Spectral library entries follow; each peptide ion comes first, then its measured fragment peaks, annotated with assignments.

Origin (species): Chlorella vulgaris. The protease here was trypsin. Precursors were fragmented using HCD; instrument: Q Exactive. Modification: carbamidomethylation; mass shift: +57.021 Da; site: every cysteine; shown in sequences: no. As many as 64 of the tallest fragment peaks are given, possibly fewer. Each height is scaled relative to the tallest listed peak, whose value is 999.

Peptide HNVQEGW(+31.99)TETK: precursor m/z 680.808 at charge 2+
101.071(16) immonium Q
102.055(31) immonium E
110.071(999) immonium H
129.102(127) y1-H2O+
130.086(83) y1-NH3+
138.066(33)
147.112(116) y1+
155.092(29)
158.060(16)
173.071(41)
186.123(48) int. NV-CO
201.066(21)
203.102(17) int. TE-CO
207.087(131)
213.087(22) int. TE-H2O
214.118(23) int. NV
224.114(39) a2+
228.134(15) int. VQ
230.149(53) y2-H2O+
231.097(56) int. TE
234.099(17) b2-H2O+
235.082(103) b2-NH3+
240.097(19) int. QE-H2O
248.160(308) y2+
252.108(427) b2+
258.109(23) int. QE
276.098(18) int. GW(+31.99)
315.130(24) int. QEG
332.144(22) int. TET
333.166(140) b3-H2O+
342.178(20) int. NVQ
351.177(130) b3+
359.192(56) y3-H2O+
377.202(35) y3+
387.130(18)
460.238(36) y4-H2O+
478.249(245) y4+
479.239(111) b4+
515.188(18)
533.198(17) int. QEGW(+31.99)
591.255(17) b5-NH3+
608.278(69) b5+
648.278(16) b6-NH3+
663.290(27)
665.298(64) b6+
671.802(44) precursor-H2O++
672.300(57) precursor-NH3++
696.320(18) y5+
735.331(27) y6-H2O+
753.340(51) y6+
864.367(16) y7-H2O+
865.352(42) b7-H2O+
882.380(52) y7+
883.370(126) b7+
992.420(24) y8-H2O+
993.416(43) y8-NH3+
1010.438(41) y8+
1091.497(22) y9-H2O+
1109.509(96) y9+
1113.448(25) b9+
1205.546(22) y10-H2O+
1206.536(24)
1223.549(88) y10+
1234.521(30)
Match confidence: 0.90

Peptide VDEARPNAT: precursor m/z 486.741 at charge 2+
101.071(139)
102.055(180) y1-H2O+
112.087(54) immonium R-NH3
115.087(84)
116.071(59)
119.082(92)
120.066(188) y1+
120.081(53)
129.103(253)
130.087(96)
131.081(58)
141.066(75)
141.102(62)
143.118(97)
147.113(97)
158.092(72)
169.097(361)
173.092(71) y2-H2O+
175.119(104)
181.061(77)
186.123(60)
187.108(489) a2+
197.129(57)
200.139(116)
204.135(134)
212.103(100) int. PN
215.103(482) b2+
217.082(74) int. DE-CO
226.082(126)
244.165(59)
245.077(110) int. DE
283.140(70) int. PNA
284.125(53)
319.161(71)
339.129(54)
344.146(54) b3+
357.188(99) int. EAR
390.199(105)
402.199(158) y4+
440.225(72)
472.216(115) int. DEAR
503.283(94)
558.299(99) y5+
569.269(123)
571.282(127) b5+
574.317(67)
611.333(57)
612.314(64) y6-NH3+
629.336(477) y6+
661.350(70)
684.294(132)
740.370(100) y7-H2O+
741.362(98)
754.359(85)
755.339(53)
758.380(742) y7+
782.380(73) b7+
783.374(111)
811.407(73)
825.419(100)
854.407(126)
855.396(91) y8-H2O+
856.388(136) y8-NH3+
873.406(999) y8+
Match confidence: 0.99

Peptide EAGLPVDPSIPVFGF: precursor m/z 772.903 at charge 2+
101.072(29)
102.055(37) a1+
103.055(73)
110.071(25)
120.081(999) immonium F
129.102(66)
130.066(26)
130.086(26)
136.076(109)
143.118(38)
147.113(32)
155.499(21)
159.078(22)
166.086(241) y1+
169.134(277) int. PV-CO
173.129(26) int. SI-CO
175.120(42)
177.102(105)
183.077(93) b2-H2O+
183.148(26)
184.073(178)
197.129(264) int. PV
201.088(33) b2+
201.124(30) int. SI
204.135(23)
205.097(203) y2-H2O+
212.103(110)
223.108(188) y2+
226.119(26)
237.035(21)
240.098(27) b3-H2O+
242.150(25) int. AGL
244.093(23)
251.068(79)
258.108(180) b3+
258.969(22)
267.152(22)
280.167(32)
282.107(25)
312.155(380) int. PVD
314.175(25)
325.187(25)
343.197(82)
344.197(104) int. PVF
370.176(140) y3+
371.187(86)
401.221(26) int. PVFG
409.212(26)
449.177(21)
476.261(22)
478.231(32)
496.243(30) int. PVDPS
566.298(190) y5+
591.316(38)
592.312(34)
609.324(86) int. PVDPSI
626.398(87)
682.342(23) b7+
848.426(26)
866.418(22) b9+
916.467(22)
976.392(25)
979.508(42) b10+
980.508(68)
Match confidence: 0.99

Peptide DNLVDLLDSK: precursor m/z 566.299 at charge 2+
101.071(208)
102.055(220)
104.107(169)
110.071(107)
112.051(198)
120.081(720)
129.066(123)
129.102(411) y1-H2O+
130.065(164)
130.086(161) y1-NH3+
136.076(400)
143.118(113)
147.113(292) y1+
148.060(139)
155.081(111)
159.092(275)
173.129(198)
175.119(284)
184.073(999)
185.056(243)
187.071(115)
197.129(117)
199.179(108)
201.124(280)
202.082(217) a2+
212.066(158) b2-H2O+
213.050(164) b2-NH3+
229.118(201)
230.077(966) b2+
234.145(364) y2+
251.068(859)
255.160(215)
258.144(114)
275.200(157)
293.106(164)
298.140(183)
328.187(164) int. LVD
342.202(132) int. DLL
343.160(283) b3+
349.172(285) y3+
349.236(340)
367.248(115)
397.211(258)
452.175(107)
452.517(214)
457.850(305)
458.184(252)
458.523(755)
458.859(541)
462.255(116) y4+
485.203(203)
511.866(106)
512.206(141)
512.539(234)
512.877(305)
513.208(236)
527.329(108)
562.248(173)
575.338(130) y5+
690.366(567) y6+
789.440(342) y7+
790.433(129)
793.380(129)
809.366(154)
Match confidence: 0.99